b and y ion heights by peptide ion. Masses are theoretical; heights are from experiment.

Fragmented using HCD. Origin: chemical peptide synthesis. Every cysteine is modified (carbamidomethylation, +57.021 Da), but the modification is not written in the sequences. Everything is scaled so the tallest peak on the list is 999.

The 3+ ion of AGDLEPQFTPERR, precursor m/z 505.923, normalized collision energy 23
722.8626=539 y12++
694.3519=577 y11++
636.8384=412 y10++
580.2964=489 y9++
515.7751=999 y8++
486.2195=100 b5
467.2487=8 y7++
403.2194=4 y6++
357.1768=61 b4
331.2201=19 y2
244.0928=178 b3
175.1190=5 y1
166.1137=6 y2++
129.0659=100 b2

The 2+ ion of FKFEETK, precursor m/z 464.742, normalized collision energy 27
781.4091=150 y6
681.3243=83 b5
653.3141=999 y5
506.2457=82 y4
423.2391=45 b3
391.2082=215 y6++
377.2031=62 y3
276.1707=224 b2
248.1605=277 y2
147.1128=181 y1

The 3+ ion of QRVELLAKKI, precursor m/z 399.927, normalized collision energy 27
938.5782=54 b8
814.5397=5 y7
810.4832=98 b7
739.4461=101 b6
685.4971=52 y6
626.3621=878 b5
572.4130=363 y5
535.3582=36 y9++
533.8402=147 b9++
513.2780=999 b4
459.3289=655 y4
457.3077=13 y8++
407.7735=9 y7++
388.2918=171 y3
384.2354=46 b3
370.2267=16 b6++
343.2522=113 y6++
313.6847=69 b5++
286.7101=186 y5++
285.1670=53 b2
260.1969=368 y2
257.1426=157 b4++
230.1681=57 y4++
192.6213=5 b3++
132.1019=57 y1

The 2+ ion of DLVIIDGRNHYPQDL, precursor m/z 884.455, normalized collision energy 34
1539.7914=39 y13
1440.7230=188 y12
1327.6389=298 y11
1296.6696=332 b11
1214.5549=237 y10
1133.6062=280 b10
1099.5280=222 y9
1042.5065=11 y8
996.5472=99 b9
886.4053=8 y7
882.5043=45 b8
818.9075=42 b14++
772.3624=15 y6
770.3994=17 y13++
761.3940=31 b13++
720.8651=30 y12++
697.3647=15 b12++
669.3818=14 b6
664.3231=28 y11++
648.8384=31 b11++
635.3035=103 y5
567.3067=88 b10++
554.3548=19 b5
550.2676=21 y9++
472.2402=660 y4
441.2708=140 b4
375.1874=94 y3
328.1867=690 b3
247.1288=19 y2
229.1183=999 b2
132.1019=44 y1

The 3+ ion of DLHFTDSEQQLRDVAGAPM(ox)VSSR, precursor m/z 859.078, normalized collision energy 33
1174.0583=41 y21++
1105.5306=460 y11
1105.5289=460 y20++
1031.9948=407 y19++
981.4709=108 y18++
942.4478=50 b17++
923.9575=166 y17++
891.4353=54 y9
842.8999=47 b14++
820.3982=41 y8
815.9201=40 y15++
729.3203=59 b6
692.3396=61 y6
614.2933=69 b5
513.2456=190 b4
366.1772=999 b3
175.1190=102 y1

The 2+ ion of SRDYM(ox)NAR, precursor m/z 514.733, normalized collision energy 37
785.3246=173 y6
783.3090=71 b6
670.2977=145 y5
522.2307=214 b4
360.1990=155 y3
359.1674=480 b3
246.1561=137 y2
244.1404=215 b2
175.1190=999 y1

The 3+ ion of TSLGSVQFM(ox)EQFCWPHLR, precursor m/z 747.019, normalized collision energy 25
1566.6980=34 y11
1419.6296=44 y10
1272.5942=80 y9
1143.5516=60 y8
1069.5010=76 y17++
1025.9850=491 y16++
1015.4930=155 y7
969.4429=999 y15++
940.9322=274 y14++
897.4161=234 y13++
868.4247=138 y6
847.8820=379 y12++
820.4199=18 b8
783.8527=285 y11++
710.3185=80 y10++
708.3940=202 y5
673.3515=28 b7
572.2795=22 y8++
545.2930=15 b6
522.3147=638 y4
508.2502=49 y7++
446.2245=28 b5
434.7160=57 y6++
425.2619=46 y3
359.1925=54 b4
354.7007=40 y5++
302.1711=30 b3
288.2030=71 y2
261.6610=53 y4++
189.0870=319 b2
175.1190=104 y1

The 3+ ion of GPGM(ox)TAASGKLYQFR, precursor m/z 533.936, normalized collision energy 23
726.3933=207 y5
723.3639=999 y13++
694.8532=197 y12++
621.3355=680 y11++
613.3093=334 y4
570.8116=252 y10++
535.2931=208 y9++
499.7745=109 y8++
494.2500=144 b11++
450.2459=145 y3
363.7003=104 y5++
359.1384=182 b4
212.1030=158 b3
175.1190=121 y1
155.0815=277 b2

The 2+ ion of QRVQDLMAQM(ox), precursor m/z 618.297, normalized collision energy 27
1070.5411=718 b9
942.4825=935 b8
871.4454=999 b7
740.4050=525 b6
627.3209=286 b5
554.2679=15 y9++
535.7742=57 b9++
512.2939=117 b4
496.1894=116 y4
471.7449=98 b8++
436.2263=116 b7++
384.2354=32 b3
370.7061=82 b6++
365.1489=343 y3
314.1641=13 b5++
294.1118=354 y2
285.1670=50 b2
166.0532=960 y1

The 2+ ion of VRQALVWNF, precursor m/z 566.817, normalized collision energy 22
967.5472=173 b8
877.4567=10 y7
853.5043=571 b7
678.3610=14 y5
667.4250=999 b6
568.3566=266 b5
565.2769=83 y4
484.2773=287 b8++
466.2085=320 y3
455.2725=42 b4
427.2558=90 b7++
384.2354=9 b3
334.2161=19 b6++
284.6819=4 b5++
280.1292=365 y2
256.1768=18 b2
166.0863=145 y1